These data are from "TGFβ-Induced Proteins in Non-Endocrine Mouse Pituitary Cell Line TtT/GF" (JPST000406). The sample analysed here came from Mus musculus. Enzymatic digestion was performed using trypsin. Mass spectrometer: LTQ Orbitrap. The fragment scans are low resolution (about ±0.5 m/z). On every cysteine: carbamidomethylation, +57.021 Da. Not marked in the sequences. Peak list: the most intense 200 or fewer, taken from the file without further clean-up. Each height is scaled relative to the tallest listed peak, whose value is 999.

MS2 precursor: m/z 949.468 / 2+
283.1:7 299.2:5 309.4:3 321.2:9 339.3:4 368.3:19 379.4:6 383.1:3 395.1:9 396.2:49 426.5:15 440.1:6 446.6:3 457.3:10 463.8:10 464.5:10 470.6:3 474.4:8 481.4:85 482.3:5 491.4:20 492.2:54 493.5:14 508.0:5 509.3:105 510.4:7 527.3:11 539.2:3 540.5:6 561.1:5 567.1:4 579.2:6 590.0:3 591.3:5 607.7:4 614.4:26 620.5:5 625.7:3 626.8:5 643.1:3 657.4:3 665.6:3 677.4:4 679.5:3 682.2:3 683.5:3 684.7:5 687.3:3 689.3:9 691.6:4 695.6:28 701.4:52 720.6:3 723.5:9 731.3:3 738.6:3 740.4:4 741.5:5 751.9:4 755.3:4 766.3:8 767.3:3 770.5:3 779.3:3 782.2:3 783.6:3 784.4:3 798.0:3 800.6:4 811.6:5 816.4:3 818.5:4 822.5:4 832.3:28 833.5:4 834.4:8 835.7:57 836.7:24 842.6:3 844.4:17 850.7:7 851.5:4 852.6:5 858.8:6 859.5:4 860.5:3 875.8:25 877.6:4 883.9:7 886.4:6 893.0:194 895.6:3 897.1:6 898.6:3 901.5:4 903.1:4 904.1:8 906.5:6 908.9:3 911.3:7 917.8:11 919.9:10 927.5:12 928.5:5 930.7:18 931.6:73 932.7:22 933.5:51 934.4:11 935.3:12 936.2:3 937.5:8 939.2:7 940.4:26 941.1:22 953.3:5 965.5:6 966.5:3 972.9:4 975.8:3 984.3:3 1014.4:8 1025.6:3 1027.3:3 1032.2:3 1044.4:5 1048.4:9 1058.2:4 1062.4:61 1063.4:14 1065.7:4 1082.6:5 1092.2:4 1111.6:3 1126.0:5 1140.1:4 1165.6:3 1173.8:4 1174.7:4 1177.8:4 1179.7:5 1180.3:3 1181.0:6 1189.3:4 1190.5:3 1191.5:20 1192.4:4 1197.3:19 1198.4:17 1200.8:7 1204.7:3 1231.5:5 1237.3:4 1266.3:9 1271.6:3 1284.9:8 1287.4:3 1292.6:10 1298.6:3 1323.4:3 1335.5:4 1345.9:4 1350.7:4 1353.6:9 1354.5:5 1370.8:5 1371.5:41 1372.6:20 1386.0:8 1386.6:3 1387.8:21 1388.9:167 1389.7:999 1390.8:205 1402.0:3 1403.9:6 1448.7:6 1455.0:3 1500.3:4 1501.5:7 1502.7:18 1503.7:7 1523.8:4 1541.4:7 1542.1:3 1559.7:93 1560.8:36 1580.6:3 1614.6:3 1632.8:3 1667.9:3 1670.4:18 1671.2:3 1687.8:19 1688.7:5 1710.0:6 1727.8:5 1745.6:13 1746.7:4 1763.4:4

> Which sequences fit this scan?
LPQGLPTEETMSSTCLK(+6.02) (almost certain, 99%)

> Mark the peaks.
1389.7 is y12, 1390.8 is y12 isotope, 893.0 is y16^2, 509.3 is b5, 1559.7 is y14, 481.4 is a5, 1062.4 is y9, 835.7 is y15-H2O^2, 492.2 is b5-NH3, 701.4 is y6, 933.5 is y8, 396.2 is b4, 1560.8 is y14 isotope, 832.3 is y7, 695.6 is y12^2, 940.4 is precursor-H2O^2, 614.4 is y5, 491.4 is b5-H2O, 1063.4 is y9 isotope, 934.4 is y8 isotope, 510.4 is b5 isotope, 833.5 is y7 isotope